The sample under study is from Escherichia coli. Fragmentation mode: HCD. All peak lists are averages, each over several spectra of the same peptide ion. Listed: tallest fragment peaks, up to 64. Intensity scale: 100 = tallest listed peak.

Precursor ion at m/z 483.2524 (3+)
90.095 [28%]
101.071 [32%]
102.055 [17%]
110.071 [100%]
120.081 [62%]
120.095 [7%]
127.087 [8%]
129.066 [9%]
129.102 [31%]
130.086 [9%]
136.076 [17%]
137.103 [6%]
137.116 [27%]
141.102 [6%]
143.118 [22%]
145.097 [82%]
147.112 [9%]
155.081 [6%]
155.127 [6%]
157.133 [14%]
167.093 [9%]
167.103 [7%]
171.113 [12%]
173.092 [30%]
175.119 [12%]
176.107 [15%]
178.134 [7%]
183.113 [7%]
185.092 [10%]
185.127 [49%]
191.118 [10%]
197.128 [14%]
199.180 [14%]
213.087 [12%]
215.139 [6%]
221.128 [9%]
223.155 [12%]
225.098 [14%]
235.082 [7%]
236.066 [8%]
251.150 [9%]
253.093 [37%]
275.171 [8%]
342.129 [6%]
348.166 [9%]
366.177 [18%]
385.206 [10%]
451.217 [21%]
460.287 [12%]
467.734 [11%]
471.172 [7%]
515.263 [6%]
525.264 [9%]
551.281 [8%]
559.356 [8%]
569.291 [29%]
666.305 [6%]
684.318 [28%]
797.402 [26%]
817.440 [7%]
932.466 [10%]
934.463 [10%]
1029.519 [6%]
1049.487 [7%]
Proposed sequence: VAFTPDEEVGKGAK
Est. probability: 99%
Not ruled out: none
Chemical formula: C64H102N16O22; Calculated monoisotopic mass: 1446.7355 Da; Matched intensity: 21%; Stretches of unproven order: V1-A2, F3-T4, G10-K11, G12-A13
Annotated peaks:
90.095 [28%] "?"
101.071 [32%] "?"
102.055 [17%] "imm. E"
110.071 [100%] "?"
120.081 [62%] "imm. F"
120.095 [7%] "?"
127.087 [8%] "?"
129.066 [9%] "?"
129.102 [31%] "y1-H2O"
130.086 [9%] "y1-NH3"
136.076 [17%] "?"
137.103 [6%] "?"
137.116 [27%] "?"
141.102 [6%] "?"
143.118 [22%] "a2"
145.097 [82%] "?"
147.112 [9%] "y1"
155.081 [6%] "?"
155.127 [6%] "?"
157.133 [14%] "?"
167.093 [9%] "?"
167.103 [7%] "?"
171.113 [12%] "b2"
173.092 [30%] "?"
175.119 [12%] "?"
176.107 [15%] "?"
178.134 [7%] "?"
183.113 [7%] "?"
185.092 [10%] "?"
185.127 [49%] "?"
191.118 [10%] "?"
197.128 [14%] "?"
199.180 [14%] "?"
213.087 [12%] "?"
215.139 [6%] "?"
221.128 [9%] "?"
223.155 [12%] "?"
225.098 [14%] "?"
235.082 [7%] "?"
236.066 [8%] "?"
251.150 [9%] "?"
253.093 [37%] "?"
275.171 [8%] "y3"
342.129 [6%] "?"
348.166 [9%] "?"
366.177 [18%] "?"
385.206 [10%] "?"
451.217 [21%] "?"
460.287 [12%] "y5"
467.734 [11%] "?"
471.172 [7%] "?"
515.263 [6%] "y10^2"
525.264 [9%] "?"
551.281 [8%] "?"
559.356 [8%] "y6"
569.291 [29%] "?"
666.305 [6%] "?"
684.318 [28%] "?"
797.402 [26%] "?"
817.440 [7%] "y8"
932.466 [10%] "y9"
934.463 [10%] "?"
1029.519 [6%] "y10"
1049.487 [7%] "?"